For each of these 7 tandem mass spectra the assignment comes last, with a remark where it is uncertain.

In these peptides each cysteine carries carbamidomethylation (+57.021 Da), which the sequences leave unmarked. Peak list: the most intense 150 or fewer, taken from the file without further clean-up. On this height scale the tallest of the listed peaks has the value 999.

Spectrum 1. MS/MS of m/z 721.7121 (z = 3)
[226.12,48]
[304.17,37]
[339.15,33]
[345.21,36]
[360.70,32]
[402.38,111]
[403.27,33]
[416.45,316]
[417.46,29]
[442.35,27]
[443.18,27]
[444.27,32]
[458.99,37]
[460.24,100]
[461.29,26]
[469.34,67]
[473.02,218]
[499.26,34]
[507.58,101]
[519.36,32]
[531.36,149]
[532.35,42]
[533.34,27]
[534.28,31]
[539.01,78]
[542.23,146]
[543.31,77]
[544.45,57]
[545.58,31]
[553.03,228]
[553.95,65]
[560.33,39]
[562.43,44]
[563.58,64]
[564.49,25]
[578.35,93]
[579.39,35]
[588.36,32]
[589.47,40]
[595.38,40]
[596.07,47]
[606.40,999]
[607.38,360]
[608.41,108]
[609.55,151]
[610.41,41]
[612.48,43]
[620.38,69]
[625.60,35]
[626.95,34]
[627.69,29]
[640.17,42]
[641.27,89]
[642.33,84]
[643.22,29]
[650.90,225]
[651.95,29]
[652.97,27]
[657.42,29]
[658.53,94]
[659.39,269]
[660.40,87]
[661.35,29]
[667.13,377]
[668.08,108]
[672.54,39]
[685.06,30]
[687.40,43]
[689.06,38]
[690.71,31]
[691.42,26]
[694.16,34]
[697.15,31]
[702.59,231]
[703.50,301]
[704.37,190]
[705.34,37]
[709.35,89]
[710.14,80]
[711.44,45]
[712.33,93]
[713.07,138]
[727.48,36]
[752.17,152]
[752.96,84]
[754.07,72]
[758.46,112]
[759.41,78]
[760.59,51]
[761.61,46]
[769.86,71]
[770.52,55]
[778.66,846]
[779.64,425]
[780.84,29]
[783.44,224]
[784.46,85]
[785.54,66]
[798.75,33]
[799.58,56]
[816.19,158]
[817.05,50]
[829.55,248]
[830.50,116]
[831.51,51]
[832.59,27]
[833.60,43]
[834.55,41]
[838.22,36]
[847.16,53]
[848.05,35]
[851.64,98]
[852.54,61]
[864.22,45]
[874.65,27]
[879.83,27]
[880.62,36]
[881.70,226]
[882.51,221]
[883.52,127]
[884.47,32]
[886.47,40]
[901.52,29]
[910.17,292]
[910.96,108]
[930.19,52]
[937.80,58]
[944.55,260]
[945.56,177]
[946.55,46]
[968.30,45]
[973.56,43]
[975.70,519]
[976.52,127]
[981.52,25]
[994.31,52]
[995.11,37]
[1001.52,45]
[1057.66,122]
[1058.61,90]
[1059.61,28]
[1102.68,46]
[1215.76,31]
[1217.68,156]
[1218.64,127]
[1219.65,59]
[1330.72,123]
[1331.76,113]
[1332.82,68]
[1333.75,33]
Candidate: ARGLAHPQLCLDAVQAGVER with an M+2 precursor
ID confidence: 99%
PTMs: only the fixed ones | Theoretical neutral mass: 2160.1222 Da | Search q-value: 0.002 | Measured neutral mass: 2162.114 Da (M+2 peak)
Fragment assignments:
304.17	y2
416.45	b8²⁺
460.24	y4
461.29	y4 M+1
469.34	b5
473.02	b9²⁺ or y9²⁺
531.36	y5
532.35	y5 M+1
553.03	b10²⁺
606.40	b6
607.38	b6 M+1
609.55	y11²⁺ or b11²⁺
659.39	y6
660.40	y6 M+1
667.13	b12²⁺
702.59	b13²⁺
703.50	b7
752.17	b14²⁺
758.46	y7
778.66	y14²⁺
816.19	b15²⁺
829.55	y8
830.50	y8 M+1
851.64	b16²⁺
944.55	y9 or b9
1057.66	y10
1058.61	y10 M+1
1217.68	y11 or b11
1330.72	y12
1331.76	y12 M+1

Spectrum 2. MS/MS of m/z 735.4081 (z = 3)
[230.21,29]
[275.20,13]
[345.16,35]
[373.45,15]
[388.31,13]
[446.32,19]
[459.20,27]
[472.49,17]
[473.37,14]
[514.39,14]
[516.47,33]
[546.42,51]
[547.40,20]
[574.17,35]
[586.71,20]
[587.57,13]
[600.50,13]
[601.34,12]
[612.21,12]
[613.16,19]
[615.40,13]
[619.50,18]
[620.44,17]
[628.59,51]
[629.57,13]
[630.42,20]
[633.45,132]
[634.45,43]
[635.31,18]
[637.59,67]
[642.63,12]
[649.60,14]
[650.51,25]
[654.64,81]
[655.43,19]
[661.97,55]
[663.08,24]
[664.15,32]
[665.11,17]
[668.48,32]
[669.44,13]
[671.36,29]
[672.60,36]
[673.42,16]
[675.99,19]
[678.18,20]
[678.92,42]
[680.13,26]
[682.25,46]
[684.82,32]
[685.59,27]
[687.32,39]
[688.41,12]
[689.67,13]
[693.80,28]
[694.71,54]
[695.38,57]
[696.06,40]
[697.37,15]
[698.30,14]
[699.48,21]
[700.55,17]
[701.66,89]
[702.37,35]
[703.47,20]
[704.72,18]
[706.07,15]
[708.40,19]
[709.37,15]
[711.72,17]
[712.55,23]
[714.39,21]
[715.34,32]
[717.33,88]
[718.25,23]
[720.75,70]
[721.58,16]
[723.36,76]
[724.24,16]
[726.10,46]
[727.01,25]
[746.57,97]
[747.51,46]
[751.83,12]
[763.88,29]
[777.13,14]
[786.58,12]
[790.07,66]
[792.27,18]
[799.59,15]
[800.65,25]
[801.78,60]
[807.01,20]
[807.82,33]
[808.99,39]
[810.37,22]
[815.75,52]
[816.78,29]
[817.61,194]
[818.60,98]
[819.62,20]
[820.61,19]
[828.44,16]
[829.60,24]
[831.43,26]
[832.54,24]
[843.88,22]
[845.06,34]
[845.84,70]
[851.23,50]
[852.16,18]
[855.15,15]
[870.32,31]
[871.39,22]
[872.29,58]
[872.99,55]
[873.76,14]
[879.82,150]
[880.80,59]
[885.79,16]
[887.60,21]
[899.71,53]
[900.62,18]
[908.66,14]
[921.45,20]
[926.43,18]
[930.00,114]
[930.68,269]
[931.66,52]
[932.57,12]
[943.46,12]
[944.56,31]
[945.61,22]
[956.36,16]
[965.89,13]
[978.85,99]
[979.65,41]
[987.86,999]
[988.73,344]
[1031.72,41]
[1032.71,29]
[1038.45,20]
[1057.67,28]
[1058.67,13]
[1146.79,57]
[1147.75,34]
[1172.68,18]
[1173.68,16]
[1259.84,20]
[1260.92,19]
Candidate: TKDTGAQELLDTLALSSAIKK with an M+1 precursor
ID confidence: 99%
PTMs: none | Theoretical neutral mass: 2202.2107 Da | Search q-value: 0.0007 | Measured neutral mass: 2203.202 Da (M+1 peak)
Fragment assignments:
230.21	b2
345.16	b3
516.47	y10²⁺
546.42	y5
547.40	y5 M+1
633.45	y6
634.45	y6 M+1
701.66	y20³⁺
702.37	b7
703.47	b7 M+1
746.57	y7
747.51	y7 M+1
817.61	y8
818.60	y8 M+1
829.60	b16²⁺
831.43	b8
872.99	b17²⁺
879.82	y17²⁺
930.00	y18²⁺
930.68	y9
931.66	y9 M+1
944.56	b9
945.61	b9 M+1
978.85	y19-H2O²⁺
987.86	y19²⁺
1031.72	y10
1032.71	y10 M+1
1057.67	b10
1058.67	b10 M+1
1146.79	y11
1147.75	y11 M+1

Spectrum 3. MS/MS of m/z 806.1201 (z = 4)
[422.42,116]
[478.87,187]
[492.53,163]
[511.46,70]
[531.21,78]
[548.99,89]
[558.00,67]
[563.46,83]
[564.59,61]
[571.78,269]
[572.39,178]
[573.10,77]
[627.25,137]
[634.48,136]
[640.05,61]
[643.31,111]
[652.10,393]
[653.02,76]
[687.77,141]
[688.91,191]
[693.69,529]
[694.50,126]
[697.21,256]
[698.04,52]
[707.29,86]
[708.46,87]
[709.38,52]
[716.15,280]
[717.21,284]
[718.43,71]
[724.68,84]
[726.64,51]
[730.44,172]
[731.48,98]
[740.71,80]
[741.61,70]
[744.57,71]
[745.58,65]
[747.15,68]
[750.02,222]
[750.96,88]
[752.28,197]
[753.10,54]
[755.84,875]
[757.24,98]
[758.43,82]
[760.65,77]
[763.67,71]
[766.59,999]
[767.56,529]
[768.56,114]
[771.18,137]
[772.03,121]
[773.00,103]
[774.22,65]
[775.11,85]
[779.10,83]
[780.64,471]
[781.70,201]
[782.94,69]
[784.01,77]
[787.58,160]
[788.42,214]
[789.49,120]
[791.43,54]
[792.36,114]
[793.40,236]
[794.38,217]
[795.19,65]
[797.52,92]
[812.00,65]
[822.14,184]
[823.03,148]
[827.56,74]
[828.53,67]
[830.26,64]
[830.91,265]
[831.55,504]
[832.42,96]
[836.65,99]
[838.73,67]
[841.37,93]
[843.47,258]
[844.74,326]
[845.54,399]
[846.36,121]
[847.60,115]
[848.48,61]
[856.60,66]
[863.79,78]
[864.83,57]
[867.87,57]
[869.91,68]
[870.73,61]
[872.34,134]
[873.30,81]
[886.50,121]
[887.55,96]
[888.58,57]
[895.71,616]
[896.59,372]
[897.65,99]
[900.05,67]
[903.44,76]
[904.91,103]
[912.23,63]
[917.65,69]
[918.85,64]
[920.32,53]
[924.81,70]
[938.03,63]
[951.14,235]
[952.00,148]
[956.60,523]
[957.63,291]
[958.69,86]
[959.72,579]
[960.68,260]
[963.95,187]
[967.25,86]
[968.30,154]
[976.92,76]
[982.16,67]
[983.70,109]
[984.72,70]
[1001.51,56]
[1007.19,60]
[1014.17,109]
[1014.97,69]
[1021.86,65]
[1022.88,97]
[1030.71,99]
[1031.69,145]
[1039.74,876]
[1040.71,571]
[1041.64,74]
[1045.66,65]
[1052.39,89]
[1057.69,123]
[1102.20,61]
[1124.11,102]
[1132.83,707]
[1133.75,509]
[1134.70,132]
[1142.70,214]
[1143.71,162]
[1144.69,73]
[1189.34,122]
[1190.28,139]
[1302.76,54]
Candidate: RYPNAQLLWCQEEPMNMGAYMHVQPR with an M+2 precursor
ID confidence: 95%
PTMs: only the fixed ones | Theoretical neutral mass: 3218.4671 Da | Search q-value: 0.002 | Measured neutral mass: 3220.451 Da (M+2 peak)
Fragment assignments:
422.42	b7²⁺
478.87	b8²⁺
531.21	b4
652.10	b10²⁺
693.69	y17³⁺
716.15	b11²⁺
730.44	b6
731.48	b6 M+1
766.59	y13²⁺
780.64	b12²⁺
830.91	y14²⁺ or y20³⁺
843.47	b7
844.74	b13²⁺
895.71	y15²⁺
956.60	b8
957.63	b8 M+1
959.72	y16²⁺
1001.51	y8
1039.74	y17²⁺
1132.83	y18²⁺
1142.70	b9
1143.71	b9 M+1
1302.76	b10

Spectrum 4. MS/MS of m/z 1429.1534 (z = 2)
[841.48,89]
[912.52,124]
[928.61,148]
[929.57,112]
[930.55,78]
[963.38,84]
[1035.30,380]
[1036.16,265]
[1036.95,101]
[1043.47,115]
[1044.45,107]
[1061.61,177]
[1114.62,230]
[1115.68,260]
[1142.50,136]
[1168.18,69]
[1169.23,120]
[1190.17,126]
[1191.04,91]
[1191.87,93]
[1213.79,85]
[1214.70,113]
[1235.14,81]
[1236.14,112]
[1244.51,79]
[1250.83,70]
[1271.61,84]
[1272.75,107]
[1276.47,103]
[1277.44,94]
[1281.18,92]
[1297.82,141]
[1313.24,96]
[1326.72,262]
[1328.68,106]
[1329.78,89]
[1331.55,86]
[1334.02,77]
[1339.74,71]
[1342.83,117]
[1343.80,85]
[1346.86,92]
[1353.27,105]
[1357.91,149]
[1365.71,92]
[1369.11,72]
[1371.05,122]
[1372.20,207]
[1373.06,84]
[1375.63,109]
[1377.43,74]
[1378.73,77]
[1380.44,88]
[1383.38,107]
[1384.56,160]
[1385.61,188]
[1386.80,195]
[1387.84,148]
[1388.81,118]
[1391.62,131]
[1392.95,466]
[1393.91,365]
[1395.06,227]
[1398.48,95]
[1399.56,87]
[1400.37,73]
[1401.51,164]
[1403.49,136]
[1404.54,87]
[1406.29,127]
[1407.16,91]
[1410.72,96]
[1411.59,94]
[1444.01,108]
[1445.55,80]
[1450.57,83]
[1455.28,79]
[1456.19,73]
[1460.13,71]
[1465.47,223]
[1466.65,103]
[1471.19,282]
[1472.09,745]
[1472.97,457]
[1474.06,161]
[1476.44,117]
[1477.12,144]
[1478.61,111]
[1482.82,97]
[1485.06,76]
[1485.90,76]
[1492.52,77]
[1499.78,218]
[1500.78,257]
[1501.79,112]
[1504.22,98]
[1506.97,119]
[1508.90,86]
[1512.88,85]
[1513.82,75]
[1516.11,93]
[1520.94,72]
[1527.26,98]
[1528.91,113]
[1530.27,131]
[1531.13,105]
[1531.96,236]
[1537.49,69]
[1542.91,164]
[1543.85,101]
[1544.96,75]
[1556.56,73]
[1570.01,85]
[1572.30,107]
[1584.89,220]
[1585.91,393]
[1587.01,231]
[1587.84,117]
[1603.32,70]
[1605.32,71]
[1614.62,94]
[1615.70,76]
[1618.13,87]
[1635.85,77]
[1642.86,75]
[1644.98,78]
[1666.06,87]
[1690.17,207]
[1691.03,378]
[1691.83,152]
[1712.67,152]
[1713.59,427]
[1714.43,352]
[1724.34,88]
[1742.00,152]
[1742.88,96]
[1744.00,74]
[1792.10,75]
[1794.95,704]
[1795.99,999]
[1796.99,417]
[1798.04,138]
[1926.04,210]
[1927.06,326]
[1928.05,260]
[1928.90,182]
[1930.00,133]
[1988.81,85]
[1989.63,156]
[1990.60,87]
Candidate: GFYYGGEGVMPLGGGAEVWSGFQQSFK with an M+2 precursor
ID confidence: 60%
Runners-up: something unlisted (40%)
Measured neutral mass: 2856.292 Da (M+2 peak)
Fragment assignments:
841.48	y7
912.52	b9-H2O
928.61	y8
929.57	y8 M+1
930.55	b9
1043.47	b10-H2O
1061.61	b10
1114.62	y9
1213.79	y10
1271.61	b12
1328.68	b13
1329.78	b13 M+1
1342.83	y11
1343.80	y11 M+1
1513.82	b16
1584.89	y15
1642.86	b17
1742.00	b18
1742.88	b18 M+1
1794.95	y17
1926.04	y18

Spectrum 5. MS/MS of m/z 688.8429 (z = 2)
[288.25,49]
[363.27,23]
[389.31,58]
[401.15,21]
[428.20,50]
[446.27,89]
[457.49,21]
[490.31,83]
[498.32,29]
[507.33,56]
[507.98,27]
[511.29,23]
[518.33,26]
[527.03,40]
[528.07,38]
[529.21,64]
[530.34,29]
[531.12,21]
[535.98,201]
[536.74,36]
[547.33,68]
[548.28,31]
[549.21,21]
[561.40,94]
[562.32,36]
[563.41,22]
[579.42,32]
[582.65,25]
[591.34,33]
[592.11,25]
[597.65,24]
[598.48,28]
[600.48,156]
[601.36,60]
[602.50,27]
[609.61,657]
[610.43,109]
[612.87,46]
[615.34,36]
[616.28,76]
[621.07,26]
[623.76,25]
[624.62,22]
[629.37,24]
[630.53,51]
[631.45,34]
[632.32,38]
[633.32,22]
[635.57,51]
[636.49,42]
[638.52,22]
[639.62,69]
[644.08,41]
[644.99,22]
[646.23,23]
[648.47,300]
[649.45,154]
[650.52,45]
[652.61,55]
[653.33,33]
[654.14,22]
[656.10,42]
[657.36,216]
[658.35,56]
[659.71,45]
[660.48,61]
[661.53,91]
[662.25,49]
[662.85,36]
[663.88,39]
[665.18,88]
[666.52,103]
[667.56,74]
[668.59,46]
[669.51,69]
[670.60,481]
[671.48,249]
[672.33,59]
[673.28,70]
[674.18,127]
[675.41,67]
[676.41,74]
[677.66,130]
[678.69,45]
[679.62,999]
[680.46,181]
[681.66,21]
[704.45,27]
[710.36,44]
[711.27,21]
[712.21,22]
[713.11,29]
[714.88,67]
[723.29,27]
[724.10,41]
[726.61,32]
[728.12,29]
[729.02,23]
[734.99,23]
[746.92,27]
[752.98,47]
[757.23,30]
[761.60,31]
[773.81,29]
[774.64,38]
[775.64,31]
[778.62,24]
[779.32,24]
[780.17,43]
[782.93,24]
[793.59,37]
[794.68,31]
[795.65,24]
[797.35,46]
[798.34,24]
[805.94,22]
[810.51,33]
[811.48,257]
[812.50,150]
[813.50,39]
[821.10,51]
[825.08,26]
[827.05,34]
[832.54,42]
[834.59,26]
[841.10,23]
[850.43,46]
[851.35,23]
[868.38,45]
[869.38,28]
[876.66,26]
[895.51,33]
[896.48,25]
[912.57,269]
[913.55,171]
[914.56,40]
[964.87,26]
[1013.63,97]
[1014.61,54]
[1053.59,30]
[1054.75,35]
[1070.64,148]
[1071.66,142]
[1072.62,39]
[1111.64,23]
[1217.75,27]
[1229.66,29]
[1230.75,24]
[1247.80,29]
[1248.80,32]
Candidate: GTFGTTYSATNKK with an M+1 precursor
ID confidence: 99%
PTMs: none | Theoretical neutral mass: 1374.6779 Da | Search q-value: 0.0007 | Measured neutral mass: 1375.671 Da (M+1 peak)
Fragment assignments:
288.25	b3-H2O
363.27	b4
389.31	y3
446.27	b5-H2O
490.31	y4
535.98	y10²⁺
547.33	b6-H2O
548.28	b6-H2O M+1
561.40	y5
562.32	y5 M+1
600.48	y11-H2O²⁺
609.61	y11²⁺
648.47	y6
649.45	y6 M+1
679.62	p-H2O²⁺
710.36	b7-H2O
711.27	b7-H2O M+1
811.48	y7
812.50	y7 M+1
912.57	y8
913.55	y8 M+1
1013.63	y9
1014.61	y9 M+1
1070.64	y10
1217.75	y11
1229.66	b12
1230.75	b12 M+1

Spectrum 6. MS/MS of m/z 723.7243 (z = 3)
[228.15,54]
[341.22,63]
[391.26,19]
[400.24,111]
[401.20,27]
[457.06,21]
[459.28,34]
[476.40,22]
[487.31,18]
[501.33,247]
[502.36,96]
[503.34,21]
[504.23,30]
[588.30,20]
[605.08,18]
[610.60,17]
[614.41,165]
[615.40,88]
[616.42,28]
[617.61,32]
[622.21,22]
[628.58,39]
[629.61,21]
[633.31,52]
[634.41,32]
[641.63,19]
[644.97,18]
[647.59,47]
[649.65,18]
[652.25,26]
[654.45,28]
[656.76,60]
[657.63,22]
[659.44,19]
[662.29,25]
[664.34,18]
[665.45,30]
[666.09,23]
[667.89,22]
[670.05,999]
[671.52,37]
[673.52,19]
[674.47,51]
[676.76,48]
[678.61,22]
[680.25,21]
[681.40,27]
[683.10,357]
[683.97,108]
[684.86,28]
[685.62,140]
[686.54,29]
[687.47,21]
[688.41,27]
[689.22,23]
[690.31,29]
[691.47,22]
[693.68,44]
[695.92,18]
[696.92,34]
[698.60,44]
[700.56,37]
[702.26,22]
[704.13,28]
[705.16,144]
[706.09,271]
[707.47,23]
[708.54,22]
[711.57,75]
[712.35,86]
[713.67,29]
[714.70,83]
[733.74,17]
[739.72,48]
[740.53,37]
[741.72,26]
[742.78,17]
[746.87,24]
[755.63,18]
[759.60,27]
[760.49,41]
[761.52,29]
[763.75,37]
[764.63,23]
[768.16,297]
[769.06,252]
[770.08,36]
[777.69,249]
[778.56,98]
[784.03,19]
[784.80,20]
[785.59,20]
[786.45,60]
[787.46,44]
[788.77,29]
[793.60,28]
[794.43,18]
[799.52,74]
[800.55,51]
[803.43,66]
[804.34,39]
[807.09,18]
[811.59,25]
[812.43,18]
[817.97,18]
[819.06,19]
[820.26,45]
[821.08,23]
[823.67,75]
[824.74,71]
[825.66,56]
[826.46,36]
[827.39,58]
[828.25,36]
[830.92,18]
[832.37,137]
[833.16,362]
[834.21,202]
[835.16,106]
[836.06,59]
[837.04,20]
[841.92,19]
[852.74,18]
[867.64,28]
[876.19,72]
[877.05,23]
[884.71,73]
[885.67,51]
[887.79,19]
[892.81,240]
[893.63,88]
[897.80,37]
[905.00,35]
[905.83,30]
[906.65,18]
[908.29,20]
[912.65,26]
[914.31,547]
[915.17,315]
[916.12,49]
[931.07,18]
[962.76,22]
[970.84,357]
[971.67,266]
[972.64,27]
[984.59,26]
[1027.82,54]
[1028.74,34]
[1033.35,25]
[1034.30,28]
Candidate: LNLYEGLPHAFLNAITPAGR with an M+2 precursor
ID confidence: 99%
PTMs: none | Theoretical neutral mass: 2166.1586 Da | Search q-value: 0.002 | Measured neutral mass: 2168.151 Da (M+2 peak)
Fragment assignments:
228.15	b2
341.22	b3
400.24	y4
401.20	y4 M+1
501.33	y5
502.36	y5 M+1
504.23	b4
614.41	y6
633.31	b5
683.10	y13²⁺
685.62	y7 or y19³⁺
690.31	b6
768.16	y15²⁺
777.69	b14²⁺
799.52	y8
803.43	b7
804.34	b7 M+1
832.37	y16²⁺
912.65	y9
914.31	y17²⁺
970.84	y18²⁺

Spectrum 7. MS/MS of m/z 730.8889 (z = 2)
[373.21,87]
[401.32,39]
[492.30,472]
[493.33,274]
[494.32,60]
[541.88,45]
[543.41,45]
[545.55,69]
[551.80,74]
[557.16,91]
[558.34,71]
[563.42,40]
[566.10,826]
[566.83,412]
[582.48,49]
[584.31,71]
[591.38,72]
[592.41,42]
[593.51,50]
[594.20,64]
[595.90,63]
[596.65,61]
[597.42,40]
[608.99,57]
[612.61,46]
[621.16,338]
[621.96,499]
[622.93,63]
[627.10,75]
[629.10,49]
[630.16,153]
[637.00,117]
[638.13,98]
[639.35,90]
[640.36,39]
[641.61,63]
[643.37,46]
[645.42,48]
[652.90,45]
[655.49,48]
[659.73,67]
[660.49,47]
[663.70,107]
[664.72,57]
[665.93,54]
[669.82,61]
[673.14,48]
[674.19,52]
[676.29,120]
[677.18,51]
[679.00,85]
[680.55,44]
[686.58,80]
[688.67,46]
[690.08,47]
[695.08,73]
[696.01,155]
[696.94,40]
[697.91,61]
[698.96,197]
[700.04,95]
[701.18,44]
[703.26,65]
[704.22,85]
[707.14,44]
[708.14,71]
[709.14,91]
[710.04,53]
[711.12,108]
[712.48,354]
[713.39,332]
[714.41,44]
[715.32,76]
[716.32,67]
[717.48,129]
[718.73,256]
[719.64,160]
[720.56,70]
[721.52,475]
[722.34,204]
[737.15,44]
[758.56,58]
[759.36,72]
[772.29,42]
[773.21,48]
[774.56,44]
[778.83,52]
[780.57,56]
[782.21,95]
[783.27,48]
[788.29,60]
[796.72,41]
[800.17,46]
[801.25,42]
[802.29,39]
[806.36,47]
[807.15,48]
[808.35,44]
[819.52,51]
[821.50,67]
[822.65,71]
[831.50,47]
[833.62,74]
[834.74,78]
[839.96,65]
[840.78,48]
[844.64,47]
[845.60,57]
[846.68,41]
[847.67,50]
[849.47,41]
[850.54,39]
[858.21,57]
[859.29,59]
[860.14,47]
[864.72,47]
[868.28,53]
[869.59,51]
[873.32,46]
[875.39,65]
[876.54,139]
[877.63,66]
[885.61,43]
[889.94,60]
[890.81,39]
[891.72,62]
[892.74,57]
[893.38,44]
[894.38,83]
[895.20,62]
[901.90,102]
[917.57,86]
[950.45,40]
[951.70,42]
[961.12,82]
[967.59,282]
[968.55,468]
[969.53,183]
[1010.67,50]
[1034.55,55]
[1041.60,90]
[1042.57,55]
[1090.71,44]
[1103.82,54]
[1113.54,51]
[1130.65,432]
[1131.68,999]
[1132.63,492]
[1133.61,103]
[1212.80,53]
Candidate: SLQPGTHFVPFTK with an M+2 precursor
ID confidence: 99%
PTMs: none | Theoretical neutral mass: 1457.7667 Da | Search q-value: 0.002 | Measured neutral mass: 1459.763 Da (M+2 peak)
Fragment assignments:
492.30	y4
566.10	y10²⁺
584.31	b6
591.38	y5
630.16	y11²⁺
686.58	y12²⁺
967.59	b9
1130.65	y10

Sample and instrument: Source species: Chlamydomonas reinhardtii. The sample: run type: fraction series; strain: UTEX 2337 (cell wall-less); material: whole cells; extract: nuclear extract (CelLytic PN kit); method: size exclusion fractionation (BioSep-SEC-s4000), Orbitrap Fusion; fraction: 34. Protease: trypsin. Fragment m/z values are accurate only to about 0.5.